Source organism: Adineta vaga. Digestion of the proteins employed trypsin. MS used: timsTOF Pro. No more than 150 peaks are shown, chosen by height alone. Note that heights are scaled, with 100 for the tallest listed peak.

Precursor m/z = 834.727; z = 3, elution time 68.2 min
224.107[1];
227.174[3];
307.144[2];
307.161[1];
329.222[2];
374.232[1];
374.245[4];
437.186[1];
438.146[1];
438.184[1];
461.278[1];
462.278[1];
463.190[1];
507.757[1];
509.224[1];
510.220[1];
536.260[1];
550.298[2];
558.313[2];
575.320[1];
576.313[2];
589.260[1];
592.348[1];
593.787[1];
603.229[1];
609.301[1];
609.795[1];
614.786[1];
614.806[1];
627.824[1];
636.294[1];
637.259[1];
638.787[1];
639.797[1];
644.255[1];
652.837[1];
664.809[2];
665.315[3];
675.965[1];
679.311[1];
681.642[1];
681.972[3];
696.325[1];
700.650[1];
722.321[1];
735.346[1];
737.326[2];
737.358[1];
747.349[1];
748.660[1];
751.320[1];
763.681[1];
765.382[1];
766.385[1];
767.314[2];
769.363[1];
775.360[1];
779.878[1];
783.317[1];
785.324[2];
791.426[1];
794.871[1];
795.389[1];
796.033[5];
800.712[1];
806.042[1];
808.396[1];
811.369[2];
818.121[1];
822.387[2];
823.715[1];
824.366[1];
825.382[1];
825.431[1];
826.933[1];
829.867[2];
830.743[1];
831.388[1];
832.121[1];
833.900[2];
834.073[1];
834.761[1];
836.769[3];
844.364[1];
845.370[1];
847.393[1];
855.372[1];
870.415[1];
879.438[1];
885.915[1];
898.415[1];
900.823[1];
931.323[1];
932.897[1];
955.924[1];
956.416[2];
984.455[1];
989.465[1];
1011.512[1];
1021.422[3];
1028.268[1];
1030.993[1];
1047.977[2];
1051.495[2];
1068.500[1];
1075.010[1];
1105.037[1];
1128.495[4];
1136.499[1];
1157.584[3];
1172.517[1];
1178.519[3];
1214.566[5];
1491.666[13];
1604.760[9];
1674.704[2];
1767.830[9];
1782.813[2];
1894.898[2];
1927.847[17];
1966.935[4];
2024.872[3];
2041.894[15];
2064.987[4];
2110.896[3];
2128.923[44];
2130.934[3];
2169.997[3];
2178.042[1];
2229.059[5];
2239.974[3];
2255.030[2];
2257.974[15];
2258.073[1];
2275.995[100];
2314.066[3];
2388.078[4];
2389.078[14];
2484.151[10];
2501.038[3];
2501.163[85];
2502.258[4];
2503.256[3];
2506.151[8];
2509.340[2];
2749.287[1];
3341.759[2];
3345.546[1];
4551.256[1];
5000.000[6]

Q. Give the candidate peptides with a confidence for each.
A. LIFSNC(+57.02)YLYNGPHTDVVAMC(+57.02)K (prob. 99%)

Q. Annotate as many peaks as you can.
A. 307.144: y2 +C(+57.02)K; 438.184: y3 +M; 509.224: y4 +A; 822.387: y7 +DVV; 1214.566: y11; 664.809: y12 2+ +N; 1491.666: y13 +Y; 1604.760: y14 +L; 1767.830: y15 +Y; 1927.847: y16 +C(+57.02); 2041.894: y17 +N; 2128.923: y18 +S; 2275.995: y19 +F; 2389.078: y20 +I; 227.174: b2 +LI; 374.245: b3 +F; 461.278: b4 +S; 575.320: b5 +N; 735.346: b6 +C(+57.02); 898.415: b7 +Y; 1894.898: b16; 2064.987: b18 +VA; 1178.519: b20 2+ +MC(+57.02); 737.326: y13-H2O 2+; 955.924: y16-NH3 2+; 2024.872: y17-NH3; 2110.896: y18-H2O; 2257.974: y19-H2O; 870.415: a7; 437.186: int(C(+57.02)YL); 438.146: int(NC(+57.02)Y); 665.315: y12 2+ isotope

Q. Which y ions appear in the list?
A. y2, y3, y4, y7, y11, y12, y13, y14, y15, y16, y17, y18, y19 and y20.

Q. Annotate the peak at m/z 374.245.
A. At m/z 374.245 the ion is b3, which denotes the first 3 residues (LIF), charge 1+.

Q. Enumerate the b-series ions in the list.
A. b2, b3, b4, b5, b6, b7, b16, b18 and b20.

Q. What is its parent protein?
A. Uncharacterized protein (EDS130_LOCUS23163, A0A814TFC7, Adineta ricciae), residues 369 to 389; it is shared, with other genes numbering 7.